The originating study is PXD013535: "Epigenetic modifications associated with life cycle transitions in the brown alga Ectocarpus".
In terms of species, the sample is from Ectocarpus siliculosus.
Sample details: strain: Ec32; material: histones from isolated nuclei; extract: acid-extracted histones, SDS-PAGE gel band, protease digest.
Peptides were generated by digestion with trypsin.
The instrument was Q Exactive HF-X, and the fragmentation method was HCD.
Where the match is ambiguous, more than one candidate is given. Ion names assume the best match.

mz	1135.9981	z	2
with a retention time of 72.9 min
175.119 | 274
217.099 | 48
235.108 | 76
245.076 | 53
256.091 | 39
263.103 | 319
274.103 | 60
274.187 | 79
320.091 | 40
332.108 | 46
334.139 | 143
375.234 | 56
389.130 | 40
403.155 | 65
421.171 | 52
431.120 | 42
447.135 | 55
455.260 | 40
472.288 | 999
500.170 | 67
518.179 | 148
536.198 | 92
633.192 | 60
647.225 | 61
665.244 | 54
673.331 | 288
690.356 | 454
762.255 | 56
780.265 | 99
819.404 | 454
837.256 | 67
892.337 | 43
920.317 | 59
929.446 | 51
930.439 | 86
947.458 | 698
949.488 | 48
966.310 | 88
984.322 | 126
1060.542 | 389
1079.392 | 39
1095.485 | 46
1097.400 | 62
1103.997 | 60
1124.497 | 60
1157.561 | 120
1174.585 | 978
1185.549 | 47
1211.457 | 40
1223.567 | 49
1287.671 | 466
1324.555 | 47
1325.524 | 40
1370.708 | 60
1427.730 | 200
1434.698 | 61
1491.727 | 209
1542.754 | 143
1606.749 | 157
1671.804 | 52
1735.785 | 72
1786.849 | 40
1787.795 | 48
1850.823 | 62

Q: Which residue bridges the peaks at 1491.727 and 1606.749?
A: Between the peaks lies a gap of 115.022, matching aspartate (D), for which the residue mass is 115.027.

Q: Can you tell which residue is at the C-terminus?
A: Arginine (R)

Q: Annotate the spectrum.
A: 175.119 (y(1) +R), 274.187 (y(2) +V), 375.234 (y(3) +T), 472.288 (y(4) +P), 690.356 (y(5) +W[Dioxidation]), 819.404 (y(6) +E), 947.458 (y(7) +Q), 1060.542 (y(8) +L), 1174.585 (y(9) +N), 1287.671 (y(10) +I), 1434.698 (y(11) +M[Oxidation]), 1491.727 (y(12) +G), 1606.749 (y(13) +D), 1735.785 (y(14) +E), 1850.823 (y(15) +D), 263.103 (b(2) +FD), 334.139 (b(3) +A), 421.171 (b(4) +S), 536.198 (b(5) +D), 665.244 (b(6) +E), 780.265 (b(7) +D), 984.322 (b(9) +GM[Oxidation]), 1097.400 (b(10) +I), 1211.457 (b(11) +N), 455.260 (y(4)-17), 673.331 (y(5)-17), 929.446 (y(7)-18), 930.439 (y(7)-17), 1157.561 (y(9)-17), 1370.708 (y(11)-64), 1427.730 (y(12)-64), 1542.754 (y(13)-64), 1671.804 (y(14)-64), 647.225 (b(6)-18), 762.255 (b(7)-18), 966.310 (b(9)-18), 1079.392 (b(10)-18), 235.108 (a(2)), 1103.997 (precursor-64^2), 245.076 (internal DE), 256.091 (internal DAS-18), 274.103 (internal DAS), 320.091 (internal DGM[Oxidation]), 332.108 (internal SDE), 389.130 (internal DASD), 447.135 (internal SDED)

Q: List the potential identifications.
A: FDASDEDGM[Oxidation]INLQEW[Dioxidation]PTVR [90%]

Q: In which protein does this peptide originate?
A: Alkaline phosphatase (Esi_0016_0048, D7FLI4), residues 253 to 271.

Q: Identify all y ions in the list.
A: y1, y2, y3, y4, y5, y6, y7, y8, y9, y10, y11, y12, y13, y14 and y15.

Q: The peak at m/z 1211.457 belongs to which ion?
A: The identity of the m/z 1211.457 peak is b(11): the first 11 residues (FDASDEDGMIN), charge 1+.